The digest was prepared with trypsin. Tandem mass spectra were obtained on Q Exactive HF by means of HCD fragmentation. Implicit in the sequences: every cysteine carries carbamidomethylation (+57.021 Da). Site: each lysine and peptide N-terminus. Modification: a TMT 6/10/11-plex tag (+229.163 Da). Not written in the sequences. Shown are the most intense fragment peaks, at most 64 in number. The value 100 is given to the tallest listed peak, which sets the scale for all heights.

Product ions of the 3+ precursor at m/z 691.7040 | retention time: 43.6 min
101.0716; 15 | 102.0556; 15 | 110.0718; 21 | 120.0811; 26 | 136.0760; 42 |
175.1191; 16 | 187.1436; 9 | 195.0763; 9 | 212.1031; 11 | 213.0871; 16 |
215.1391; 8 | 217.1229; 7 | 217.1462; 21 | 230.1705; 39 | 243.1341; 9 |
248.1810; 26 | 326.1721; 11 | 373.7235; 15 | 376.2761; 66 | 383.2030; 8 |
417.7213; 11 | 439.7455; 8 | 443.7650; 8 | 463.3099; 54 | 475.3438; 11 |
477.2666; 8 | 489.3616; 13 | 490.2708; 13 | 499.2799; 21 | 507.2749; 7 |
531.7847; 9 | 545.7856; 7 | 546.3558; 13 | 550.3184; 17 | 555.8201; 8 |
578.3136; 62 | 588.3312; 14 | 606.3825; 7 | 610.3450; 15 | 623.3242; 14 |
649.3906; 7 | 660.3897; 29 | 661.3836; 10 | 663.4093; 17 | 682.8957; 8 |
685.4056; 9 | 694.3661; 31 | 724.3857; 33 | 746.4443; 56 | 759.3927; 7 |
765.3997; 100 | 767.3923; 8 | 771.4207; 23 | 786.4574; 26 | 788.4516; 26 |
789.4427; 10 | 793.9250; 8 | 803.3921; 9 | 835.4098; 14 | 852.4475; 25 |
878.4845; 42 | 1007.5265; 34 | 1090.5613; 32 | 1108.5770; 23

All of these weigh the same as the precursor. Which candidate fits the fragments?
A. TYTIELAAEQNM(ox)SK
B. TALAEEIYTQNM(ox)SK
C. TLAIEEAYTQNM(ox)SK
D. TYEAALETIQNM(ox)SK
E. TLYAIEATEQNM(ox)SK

TYEAALETIQNM(ox)SK, choice D. Matches among the b and y ions: 5 for A, 5 for B, 5 for C, 11 for D and 5 for E.

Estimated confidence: 0.99
Fragment ions: 376.2761 -> y1 | 463.3099 -> y2 | 610.3450 -> y3 | 724.3857 -> y4 | 852.4475 -> y5 | 623.3242 -> b3 | 694.3661 -> b4 | 765.3997 -> b5 | 878.4845 -> b6 | 1007.5265 -> b7 | 1108.5770 -> b8 | 660.3897 -> y4-CH4SO | 788.4516 -> y5-CH4SO | 417.7213 -> y5-H2O++ | 1090.5613 -> b8-H2O | 187.1436 -> int. TI-CO | 215.1391 -> int. TI | 243.1341 -> int. LE | 101.0716 -> immonium Q | 102.0556 -> immonium E | 136.0760 -> immonium Y | 230.1705 -> whole tag